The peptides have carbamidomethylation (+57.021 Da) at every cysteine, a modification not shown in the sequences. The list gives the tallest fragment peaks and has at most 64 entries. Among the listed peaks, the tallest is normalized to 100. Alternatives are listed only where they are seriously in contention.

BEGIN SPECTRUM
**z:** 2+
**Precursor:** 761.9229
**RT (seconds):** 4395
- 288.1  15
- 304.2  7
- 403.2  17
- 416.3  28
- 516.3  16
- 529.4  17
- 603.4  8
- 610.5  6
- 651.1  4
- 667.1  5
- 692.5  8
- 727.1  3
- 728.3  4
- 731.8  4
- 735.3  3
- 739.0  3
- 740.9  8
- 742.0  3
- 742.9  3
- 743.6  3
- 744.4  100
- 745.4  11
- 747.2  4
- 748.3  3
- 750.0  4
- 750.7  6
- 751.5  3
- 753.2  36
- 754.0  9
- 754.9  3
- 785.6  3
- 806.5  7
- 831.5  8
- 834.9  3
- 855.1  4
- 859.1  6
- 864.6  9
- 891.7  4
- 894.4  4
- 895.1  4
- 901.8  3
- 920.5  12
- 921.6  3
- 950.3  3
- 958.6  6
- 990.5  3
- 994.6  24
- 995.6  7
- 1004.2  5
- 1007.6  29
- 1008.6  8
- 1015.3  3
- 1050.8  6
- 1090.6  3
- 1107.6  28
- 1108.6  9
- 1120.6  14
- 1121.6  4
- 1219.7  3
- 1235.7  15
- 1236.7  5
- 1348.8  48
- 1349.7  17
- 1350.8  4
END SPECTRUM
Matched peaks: b11 (1348.8) | precursor-H2O^2 (753.2) | y8 (1007.6) | y3 (416.3) | b9 (1107.6) | b8 (994.6) | b3 (403.2) | b11 isotope (1349.7) | y4 (529.4) | b4 (516.3) | b10 (1235.7) | y2 (288.1) | y9 (1120.6) | y7 (920.5) | b9 isotope (1108.6) | y8 isotope (1008.6) | y5 (692.5) | b7 (831.5) | b5 (603.4) | b2 (304.2) | b8 isotope (995.6) | y6 (806.5) | y10^2 (610.5) | y11^2 (667.1) | b10 isotope (1236.7) | y9 isotope (1121.6) | y10 (1219.7) | y7 isotope (921.6) | b9-NH3 (1090.6) | y8-NH3 (990.5)
First choice: [+43.0058]-FIVLSNNYLQIR
Assignment confidence: fairly confident
Chemical formula: C70H111N19O19
Calculated mass: 1521.8304 Da
Precursor error: +0.6 ppm
Share of listed intensity explained: 62%
Backbone bonds with an ion: 11 of 11
Protein match: Neural cell adhesion molecule 1 (Ncam1, P13595)
Residues: 166-177
Precursor neutral mass: 1521.831 Da

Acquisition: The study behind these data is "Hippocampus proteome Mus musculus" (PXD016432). Derived from Mus musculus. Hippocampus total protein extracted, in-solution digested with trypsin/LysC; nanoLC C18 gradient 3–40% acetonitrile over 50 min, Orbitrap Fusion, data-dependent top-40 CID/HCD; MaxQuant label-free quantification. Proteolysis was carried out with trypsin. The measurements used Orbitrap Fusion ETD as the mass spectrometer and CID for fragmentation. Low-resolution MS/MS; allow 0.5 m/z on fragment masses.